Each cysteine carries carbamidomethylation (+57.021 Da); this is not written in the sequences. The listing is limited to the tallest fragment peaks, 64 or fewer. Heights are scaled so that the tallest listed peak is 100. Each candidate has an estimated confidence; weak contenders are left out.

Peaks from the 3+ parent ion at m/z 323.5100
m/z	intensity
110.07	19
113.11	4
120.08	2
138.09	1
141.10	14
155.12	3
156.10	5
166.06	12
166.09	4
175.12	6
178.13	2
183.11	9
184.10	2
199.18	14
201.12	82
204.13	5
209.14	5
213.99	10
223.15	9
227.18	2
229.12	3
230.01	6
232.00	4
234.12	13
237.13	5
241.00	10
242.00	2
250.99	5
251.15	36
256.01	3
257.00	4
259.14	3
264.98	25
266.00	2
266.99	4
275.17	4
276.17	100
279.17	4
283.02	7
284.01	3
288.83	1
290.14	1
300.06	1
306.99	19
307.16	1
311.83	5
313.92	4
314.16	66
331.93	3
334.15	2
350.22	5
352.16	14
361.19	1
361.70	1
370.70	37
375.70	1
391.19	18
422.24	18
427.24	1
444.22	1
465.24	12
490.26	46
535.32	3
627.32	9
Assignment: DLLHVDTR (near certain, 99%)
Molecular formula: C41H69N13O14; Calculated mass: 967.5087 Da; Source protein: SLIT and NTRK-like protein 4 (SLITRK4, Q8IW52); Position in protein: 730-737
Fragment assignments:
imm H 110.07
y1 175.12
internal LL-28 199.18
a2 201.12
internal HV-28 209.14
internal LH-28 223.15
internal LL 227.18
b2 229.12
internal HV 237.13
internal LH 251.15
y2-17 259.14
y2 276.17
y5^2 314.16
internal LHV 350.22
internal HVD 352.16
y6-18^2 361.70
y6^2 370.70
y3 391.19
y7^2 427.24
internal LHVD 465.24
y4 490.26
y5 627.32

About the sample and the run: Species: Homo sapiens. Peptides were produced with trypsin as the protease. Peptide fragmentation: HCD.